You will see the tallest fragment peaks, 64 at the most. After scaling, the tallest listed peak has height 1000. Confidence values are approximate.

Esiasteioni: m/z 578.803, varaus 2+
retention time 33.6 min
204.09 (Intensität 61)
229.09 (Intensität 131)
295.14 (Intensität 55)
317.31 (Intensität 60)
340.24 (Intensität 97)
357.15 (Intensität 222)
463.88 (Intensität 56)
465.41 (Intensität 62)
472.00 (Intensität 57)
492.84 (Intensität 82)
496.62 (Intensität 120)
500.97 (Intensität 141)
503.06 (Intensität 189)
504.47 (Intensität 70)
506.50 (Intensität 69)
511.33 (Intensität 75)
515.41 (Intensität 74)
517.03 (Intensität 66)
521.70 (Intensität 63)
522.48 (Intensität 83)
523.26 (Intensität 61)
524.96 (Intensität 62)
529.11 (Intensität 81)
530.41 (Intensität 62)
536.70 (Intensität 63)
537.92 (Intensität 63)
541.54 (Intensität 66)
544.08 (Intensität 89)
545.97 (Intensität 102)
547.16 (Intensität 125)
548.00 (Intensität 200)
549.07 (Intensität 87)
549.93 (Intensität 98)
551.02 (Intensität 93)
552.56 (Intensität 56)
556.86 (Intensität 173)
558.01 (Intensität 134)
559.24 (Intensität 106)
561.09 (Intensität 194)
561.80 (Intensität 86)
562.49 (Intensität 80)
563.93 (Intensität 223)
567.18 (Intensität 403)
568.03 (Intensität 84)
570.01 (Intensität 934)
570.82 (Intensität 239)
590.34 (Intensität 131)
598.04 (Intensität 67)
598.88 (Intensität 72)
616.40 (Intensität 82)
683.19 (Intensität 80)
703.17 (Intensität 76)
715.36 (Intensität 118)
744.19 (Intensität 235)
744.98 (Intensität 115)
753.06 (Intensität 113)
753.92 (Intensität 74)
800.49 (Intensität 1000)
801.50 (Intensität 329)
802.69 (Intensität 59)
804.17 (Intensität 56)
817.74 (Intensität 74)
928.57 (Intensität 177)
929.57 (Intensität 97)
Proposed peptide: [Carbamidomethyl]-GNQPLSGELGK
Assignment confidence: fairly high
Mods: carbamidomethylation on the N-terminus
Monoisotopic mass: 1155.5884 Da
Share of listed intensity explained: 41%
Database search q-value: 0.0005
From protein: Glutamyl-aminopeptidase (NWMN_1638, A0A0H3KH34)
Residues: 246-256
Organism: Staphylococcus aureus
Observed mass: 1155.591 Da
Stretches of unproven order: G1-N2, P4-L5, S6-E8, G10-K11
Matched peaks: y2 at 204.09; b2 at 229.09; y3 at 317.31; b3 at 357.15; b5 at 567.18; b5+i at 568.03; precursor-H2O²⁺ at 570.01; y6 at 590.34; y8 at 800.49; y8+i at 801.50; y9 at 928.57; y9+i at 929.57

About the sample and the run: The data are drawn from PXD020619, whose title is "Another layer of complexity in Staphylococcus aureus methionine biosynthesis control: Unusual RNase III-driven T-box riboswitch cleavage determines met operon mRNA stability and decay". The sample comes from Staphylococcus aureus subsp. aureus str. Newman. Peptides were generated by digestion with trypsin. The spectra were recorded with CID fragmentation. The fragment scans are low resolution (about ±0.5 m/z).